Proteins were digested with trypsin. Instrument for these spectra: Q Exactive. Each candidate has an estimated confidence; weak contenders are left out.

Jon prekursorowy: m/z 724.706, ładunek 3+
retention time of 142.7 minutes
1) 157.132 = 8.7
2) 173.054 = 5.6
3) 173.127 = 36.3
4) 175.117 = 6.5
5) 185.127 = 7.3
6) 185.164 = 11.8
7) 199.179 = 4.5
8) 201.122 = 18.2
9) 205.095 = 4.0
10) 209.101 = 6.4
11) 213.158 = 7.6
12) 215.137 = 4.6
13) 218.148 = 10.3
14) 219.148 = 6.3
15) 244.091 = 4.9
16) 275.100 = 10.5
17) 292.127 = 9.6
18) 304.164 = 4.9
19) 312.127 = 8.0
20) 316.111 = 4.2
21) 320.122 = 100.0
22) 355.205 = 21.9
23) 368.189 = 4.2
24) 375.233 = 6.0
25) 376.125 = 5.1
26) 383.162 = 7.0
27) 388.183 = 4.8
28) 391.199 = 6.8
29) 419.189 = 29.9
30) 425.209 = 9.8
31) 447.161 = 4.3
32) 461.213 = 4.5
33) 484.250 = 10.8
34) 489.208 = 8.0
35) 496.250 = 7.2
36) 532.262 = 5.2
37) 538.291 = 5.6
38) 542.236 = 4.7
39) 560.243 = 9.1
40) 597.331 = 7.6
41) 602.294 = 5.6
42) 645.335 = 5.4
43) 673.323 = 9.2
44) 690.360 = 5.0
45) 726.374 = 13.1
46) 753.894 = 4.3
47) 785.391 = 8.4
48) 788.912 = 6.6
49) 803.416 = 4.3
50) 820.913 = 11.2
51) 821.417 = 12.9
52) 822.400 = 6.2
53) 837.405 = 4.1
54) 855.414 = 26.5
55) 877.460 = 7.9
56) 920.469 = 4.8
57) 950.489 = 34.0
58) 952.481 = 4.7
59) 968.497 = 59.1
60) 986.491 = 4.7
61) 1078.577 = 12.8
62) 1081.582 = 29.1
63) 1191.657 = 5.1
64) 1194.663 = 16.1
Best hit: DGFVIAGGGGM(ox)IILEELEHAK
Conf.: confident, 99%
Backbone bonds with an ion: 14 of 20 | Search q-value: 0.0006 | Measured neutral mass: 2171.096 Da | Stretches of unproven order: D1-G2, G7-M11, A20-K21
Fragment ions:
1) 157.132 = 8.7 [int IA-CO]
2) 173.054 = 5.6 [b(2)]
3) 173.127 = 36.3 [unknown]
4) 175.117 = 6.5 [unknown]
5) 185.127 = 7.3 [int IA]
6) 185.164 = 11.8 [int VI-CO]
7) 199.179 = 4.5 [unknown]
8) 201.122 = 18.2 [y(2)-NH3]
9) 205.095 = 4.0 [int GF]
10) 209.101 = 6.4 [int HA]
11) 213.158 = 7.6 [int VI]
12) 215.137 = 4.6 [unknown]
13) 218.148 = 10.3 [y(2)]
14) 219.148 = 6.3 [unknown]
15) 244.091 = 4.9 [unknown]
16) 275.100 = 10.5 [unknown]
17) 292.127 = 9.6 [a(3)]
18) 304.164 = 4.9 [int GFV]
19) 312.127 = 8.0 [unknown]
20) 316.111 = 4.2 [unknown]
21) 320.122 = 100.0 [b(3)]
22) 355.205 = 21.9 [y(3)]
23) 368.189 = 4.2 [unknown]
24) 375.233 = 6.0 [unknown]
25) 376.125 = 5.1 [unknown]
26) 383.162 = 7.0 [unknown]
27) 388.183 = 4.8 [unknown]
28) 391.199 = 6.8 [unknown]
29) 419.189 = 29.9 [b(4)]
30) 425.209 = 9.8 [unknown]
31) 447.161 = 4.3 [unknown]
32) 461.213 = 4.5 [unknown]
33) 484.250 = 10.8 [y(4)]
34) 489.208 = 8.0 [unknown]
35) 496.250 = 7.2 [unknown]
36) 532.262 = 5.2 [unknown]
37) 538.291 = 5.6 [unknown]
38) 542.236 = 4.7 [unknown]
39) 560.243 = 9.1 [unknown]
40) 597.331 = 7.6 [y(5)]
41) 602.294 = 5.6 [unknown]
42) 645.335 = 5.4 [unknown]
43) 673.323 = 9.2 [unknown]
44) 690.360 = 5.0 [unknown]
45) 726.374 = 13.1 [y(6)]
46) 753.894 = 4.3 [unknown]
47) 785.391 = 8.4 [y(15)^2+]
48) 788.912 = 6.6 [y(16)-CH4SO^2+]
49) 803.416 = 4.3 [unknown]
50) 820.913 = 11.2 [y(16)^2+]
51) 821.417 = 12.9 [y(16)^2+ 13C]
52) 822.400 = 6.2 [unknown]
53) 837.405 = 4.1 [y(7)-H2O]
54) 855.414 = 26.5 [y(7)]
55) 877.460 = 7.9 [y(17)^2+]
56) 920.469 = 4.8 [unknown]
57) 950.489 = 34.0 [y(8)-H2O]
58) 952.481 = 4.7 [unknown]
59) 968.497 = 59.1 [y(8)]
60) 986.491 = 4.7 [unknown]
61) 1078.577 = 12.8 [unknown]
62) 1081.582 = 29.1 [y(9)]
63) 1191.657 = 5.1 [unknown]
64) 1194.663 = 16.1 [y(10)]